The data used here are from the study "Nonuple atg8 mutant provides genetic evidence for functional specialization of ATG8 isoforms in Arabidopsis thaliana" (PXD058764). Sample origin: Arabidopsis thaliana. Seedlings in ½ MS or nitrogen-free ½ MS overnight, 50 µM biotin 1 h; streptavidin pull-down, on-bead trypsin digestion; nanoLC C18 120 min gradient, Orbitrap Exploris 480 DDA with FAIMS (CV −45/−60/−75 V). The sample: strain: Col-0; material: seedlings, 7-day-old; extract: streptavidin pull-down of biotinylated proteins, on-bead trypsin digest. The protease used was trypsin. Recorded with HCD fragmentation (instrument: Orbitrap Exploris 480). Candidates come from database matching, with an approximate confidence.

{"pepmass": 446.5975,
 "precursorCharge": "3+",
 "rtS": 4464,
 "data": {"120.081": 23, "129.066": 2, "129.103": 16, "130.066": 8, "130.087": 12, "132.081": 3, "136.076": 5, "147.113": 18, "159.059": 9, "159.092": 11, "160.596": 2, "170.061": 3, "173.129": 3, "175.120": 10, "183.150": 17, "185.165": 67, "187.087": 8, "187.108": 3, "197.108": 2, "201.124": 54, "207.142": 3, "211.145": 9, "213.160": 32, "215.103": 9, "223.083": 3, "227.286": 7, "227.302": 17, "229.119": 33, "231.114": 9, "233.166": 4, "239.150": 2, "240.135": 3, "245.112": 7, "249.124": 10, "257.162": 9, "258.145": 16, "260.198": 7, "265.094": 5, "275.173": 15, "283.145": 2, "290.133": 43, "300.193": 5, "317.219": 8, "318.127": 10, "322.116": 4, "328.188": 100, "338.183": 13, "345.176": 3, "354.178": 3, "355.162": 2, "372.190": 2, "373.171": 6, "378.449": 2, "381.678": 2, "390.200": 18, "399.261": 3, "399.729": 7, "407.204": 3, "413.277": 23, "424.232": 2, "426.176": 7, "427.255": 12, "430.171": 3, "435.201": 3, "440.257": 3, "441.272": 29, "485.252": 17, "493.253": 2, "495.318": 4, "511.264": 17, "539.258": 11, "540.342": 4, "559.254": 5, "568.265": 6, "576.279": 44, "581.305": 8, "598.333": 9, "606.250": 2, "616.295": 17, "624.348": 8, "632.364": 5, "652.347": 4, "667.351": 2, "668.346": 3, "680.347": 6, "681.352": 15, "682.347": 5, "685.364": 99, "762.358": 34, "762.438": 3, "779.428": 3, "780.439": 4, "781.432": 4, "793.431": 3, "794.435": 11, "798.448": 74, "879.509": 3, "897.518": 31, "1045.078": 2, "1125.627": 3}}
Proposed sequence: IVDIVLSH(+15.99)QGIK
Confidence: moderate, 75%
Alternative assignments: n/a
Measured neutral mass: 1336.771 Da
Explained peaks:
* 129.103 = y1-H2O
* 130.087 = y1-NH3
* 147.113 = y1
* 173.129 = int. LS-CO
* 185.165 = a2
* 187.108 = int. VD-CO
* 201.124 = int. LS
* 213.160 = b2
* 215.103 = int. VD
* 229.119 = int. DI
* 260.198 = y2
* 300.193 = a3
* 317.219 = y3
* 328.188 = b3
* 354.178 = int. LSH(+15.99)
* 399.729 = y7 2+
* 413.277 = a4
* 426.176 = int. SH(+15.99)QG
* 427.255 = int. VDIV
* 440.257 = y8-H2O 2+
* 441.272 = b4
* 540.342 = b5
* 581.305 = y5-NH3
* 598.333 = y5
* 667.351 = y6-H2O
* 685.364 = y6
* 780.439 = y7-H2O
* 798.448 = y7
* 879.509 = y8-H2O
* 897.518 = y8
* 1125.627 = y10